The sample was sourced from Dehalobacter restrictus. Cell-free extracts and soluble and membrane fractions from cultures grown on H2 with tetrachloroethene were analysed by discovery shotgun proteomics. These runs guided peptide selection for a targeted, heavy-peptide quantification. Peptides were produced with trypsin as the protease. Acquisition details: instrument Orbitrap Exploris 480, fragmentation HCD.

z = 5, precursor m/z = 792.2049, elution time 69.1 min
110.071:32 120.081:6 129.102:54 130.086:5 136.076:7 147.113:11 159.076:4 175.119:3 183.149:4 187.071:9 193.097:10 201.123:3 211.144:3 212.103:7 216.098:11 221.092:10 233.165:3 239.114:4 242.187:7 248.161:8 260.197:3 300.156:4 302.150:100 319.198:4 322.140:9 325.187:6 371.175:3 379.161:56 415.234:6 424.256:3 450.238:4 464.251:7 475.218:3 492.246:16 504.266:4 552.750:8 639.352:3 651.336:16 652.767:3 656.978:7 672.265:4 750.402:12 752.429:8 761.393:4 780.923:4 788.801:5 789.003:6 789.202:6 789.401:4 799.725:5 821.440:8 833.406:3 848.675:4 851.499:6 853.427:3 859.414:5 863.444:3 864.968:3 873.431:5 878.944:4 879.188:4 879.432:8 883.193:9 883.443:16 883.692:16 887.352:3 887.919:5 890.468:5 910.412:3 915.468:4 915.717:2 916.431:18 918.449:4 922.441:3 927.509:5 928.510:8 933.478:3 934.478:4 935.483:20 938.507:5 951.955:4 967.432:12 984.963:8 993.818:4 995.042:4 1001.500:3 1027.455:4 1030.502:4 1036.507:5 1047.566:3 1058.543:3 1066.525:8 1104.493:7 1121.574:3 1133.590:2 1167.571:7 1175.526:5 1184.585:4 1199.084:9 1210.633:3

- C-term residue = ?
  It is lysine (K).

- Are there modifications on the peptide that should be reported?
  Yes: carbamidomethylation on C30.

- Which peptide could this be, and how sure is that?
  {"DALKPNLVQTLEHTPAFIHGGPFANIAHGC(+57.02)NSVMATK": "almost certain"}

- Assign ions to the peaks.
  147.113 is y1 | 248.161 is y2 | 319.198 is y3 | 450.238 is y4 | 910.412 is y8 | 967.432 is y9 | 1104.493 is y10 | 552.750 is y10 2+ | 1175.526 is y11 | 859.414 is y16 2+ | 887.919 is y17 2+ | 916.431 is y18 2+ | 984.963 is y19 2+ | 656.978 is y19 3+ | 1199.084 is y23 2+ | 799.725 is y23 3+ | 833.406 is y24 3+ | 187.071 is b2 | 300.156 is b3 | 639.352 is b6 | 752.429 is b7 | 851.499 is b8 | 780.923 is b14 2+ | 864.968 is b16 2+ | 938.507 is b17 2+ | 995.042 is b18 2+ | 890.468 is b25 3+ | 129.102 is y1-H2O | 130.086 is y1-NH3 | 475.218 is y9-H2O 2+ | 159.076 is a2 | 788.801 is p-NH3 5+ | 212.103 is int. GGP | 302.150 is int. GPF | 325.187 is int. PNL | 424.256 is int. PNLV | 110.071 is immonium H | 120.081 is immonium F | 789.003 is p-NH3 5+ 13C | 789.202 is p-NH3 5+ 13C2 | 789.401 is p-NH3 5+ 13C3

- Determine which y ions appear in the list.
  y1, y2, y3, y4, y8, y9, y10, y11, y16, y17, y18, y19, y23 and y24.

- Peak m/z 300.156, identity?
  The peak at m/z 300.156 is the ion b3, which here means the first 3 residues (DAL), charge 1+.